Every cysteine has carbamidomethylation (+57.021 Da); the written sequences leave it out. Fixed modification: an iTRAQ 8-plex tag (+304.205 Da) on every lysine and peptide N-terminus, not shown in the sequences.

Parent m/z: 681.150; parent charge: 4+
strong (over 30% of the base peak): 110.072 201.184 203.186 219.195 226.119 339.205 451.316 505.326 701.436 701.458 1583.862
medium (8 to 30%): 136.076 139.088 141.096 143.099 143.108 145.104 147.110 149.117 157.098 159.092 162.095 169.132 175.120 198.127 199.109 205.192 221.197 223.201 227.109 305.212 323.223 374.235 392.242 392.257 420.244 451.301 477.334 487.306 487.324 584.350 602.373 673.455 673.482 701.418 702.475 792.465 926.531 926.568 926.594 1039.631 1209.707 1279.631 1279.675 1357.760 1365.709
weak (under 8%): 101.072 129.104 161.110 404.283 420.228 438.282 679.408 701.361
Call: SLPVPQLVPETEDEKK, confident
Modified residues: only the fixed ones; Bonds covered: 9 of 15; Source protein: HotDog ACOT-type domain-containing protein (ACOT7, A0ABI8AFG7); Protein positions: 380-395; Species: Felis catus; Order not shown by the fragments: P5-Q6, P9-E10, T11-K15
Ion assignments:
- 451.316: y1
- 1357.760: y6
- 1583.862: y8
- 392.242: b1
- 505.326: b2
- 602.373: b3
- 701.458: b4
- 926.568: b6
- 1039.631: b7
- 487.324: b2-18
- 477.334: a2
- 673.455: a4
- 305.212: whole tag

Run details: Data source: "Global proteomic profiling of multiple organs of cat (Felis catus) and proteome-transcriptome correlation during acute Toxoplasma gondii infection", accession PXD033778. Material from Felis catus was analysed. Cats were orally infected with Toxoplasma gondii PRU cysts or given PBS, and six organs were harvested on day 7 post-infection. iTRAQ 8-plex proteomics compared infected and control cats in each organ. Sample details: time: 7 days post-infection. Peptides were produced with trypsin as the protease. Spectra were acquired on TripleTOF 5600.